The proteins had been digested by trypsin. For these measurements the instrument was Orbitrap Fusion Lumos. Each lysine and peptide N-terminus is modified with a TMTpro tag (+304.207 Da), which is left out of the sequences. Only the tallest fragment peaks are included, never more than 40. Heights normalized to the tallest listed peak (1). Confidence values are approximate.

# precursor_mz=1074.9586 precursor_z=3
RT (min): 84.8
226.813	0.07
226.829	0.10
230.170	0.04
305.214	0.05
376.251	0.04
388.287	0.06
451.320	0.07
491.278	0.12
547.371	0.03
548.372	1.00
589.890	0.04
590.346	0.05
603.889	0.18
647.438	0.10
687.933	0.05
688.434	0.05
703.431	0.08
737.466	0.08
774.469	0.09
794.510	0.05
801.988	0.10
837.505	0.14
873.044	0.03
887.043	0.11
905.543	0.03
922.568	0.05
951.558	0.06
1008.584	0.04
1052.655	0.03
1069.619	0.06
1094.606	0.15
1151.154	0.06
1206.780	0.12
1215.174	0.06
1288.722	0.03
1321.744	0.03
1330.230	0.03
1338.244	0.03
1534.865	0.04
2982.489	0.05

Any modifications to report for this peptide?
No, nothing to report.

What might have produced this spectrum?
- ADVLAKPAVEAVENGDIQFVPK | 99%

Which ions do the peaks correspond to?
305.214 → tag ion
376.251 → b1
451.320 → y1
491.278 → b2
548.372 → y2
590.346 → b3
603.889 → b6(2+)
647.438 → y3
687.933 → b8(2+)
688.434 → b8(2+) 13C
703.431 → b4
737.466 → b9(2+)
774.469 → b5
794.510 → y4
801.988 → b10(2+)
837.505 → b11(2+)
887.043 → b12(2+)
905.543 → y5-NH3
922.568 → y5
951.558 → b13(2+)
1008.584 → b14(2+)
1094.606 → b16(2+)
1151.154 → b17(2+)
1215.174 → b18(2+)
1288.722 → b19(2+)
1321.744 → y9
1338.244 → b20(2+)

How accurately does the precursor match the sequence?
Calculation gives m/z 1074.9567, hence an error of +1.8 ppm.